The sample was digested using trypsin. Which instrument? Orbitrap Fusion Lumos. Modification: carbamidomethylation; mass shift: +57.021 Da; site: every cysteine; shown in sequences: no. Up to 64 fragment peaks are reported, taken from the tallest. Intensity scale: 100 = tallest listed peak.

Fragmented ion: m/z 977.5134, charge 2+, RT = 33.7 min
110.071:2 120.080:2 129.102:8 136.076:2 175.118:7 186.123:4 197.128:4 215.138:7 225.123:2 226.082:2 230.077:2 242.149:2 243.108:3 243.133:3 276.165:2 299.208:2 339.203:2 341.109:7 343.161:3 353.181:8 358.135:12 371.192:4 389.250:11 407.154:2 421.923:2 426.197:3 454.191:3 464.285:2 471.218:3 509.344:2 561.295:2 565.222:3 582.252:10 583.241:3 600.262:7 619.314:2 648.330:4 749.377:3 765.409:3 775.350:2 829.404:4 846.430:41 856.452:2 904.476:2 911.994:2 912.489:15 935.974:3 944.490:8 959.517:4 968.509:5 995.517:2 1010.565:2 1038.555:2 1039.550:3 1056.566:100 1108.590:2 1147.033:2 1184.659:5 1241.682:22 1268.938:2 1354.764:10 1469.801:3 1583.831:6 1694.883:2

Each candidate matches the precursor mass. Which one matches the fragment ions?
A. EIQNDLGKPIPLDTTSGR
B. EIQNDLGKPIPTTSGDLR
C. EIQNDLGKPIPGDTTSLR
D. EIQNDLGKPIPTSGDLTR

D; EIQNDLGKPIPTSGDLTR. Matched b and y ions: 16 for A, 17 for B, 16 for C and 20 for D.

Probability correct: 99%
Peak identities: 175.118 y1; 186.123 int. GK; 215.138 a2; 225.123 b2-H2O; 230.077 int. ND; 242.149 int. IQ; 243.108 int. QN; 243.133 b2; 276.165 y2; 299.208 int. LGK; 343.161 int. NDL; 353.181 b3-H2O; 358.135 int. QND; 371.192 b3; 389.250 y3; 471.218 int. IQND; 561.295 y5; 582.252 b5-H2O; 583.241 b5-NH3; 600.262 b5; 648.330 y6; 749.377 y7; 829.404 y8-NH3; 846.430 y8; 856.452 y16 2+; 904.476 y17-NH3 2+; 959.517 y9; 968.509 prec-H2O 2+; 995.517 b9; 1038.555 y10-H2O; 1039.550 y10-NH3; 1056.566 y10; 1108.590 b10; 1184.659 y11; 1241.682 y12; 1354.764 y13; 1469.801 y14; 1583.831 y15; 1694.883 y16-NH3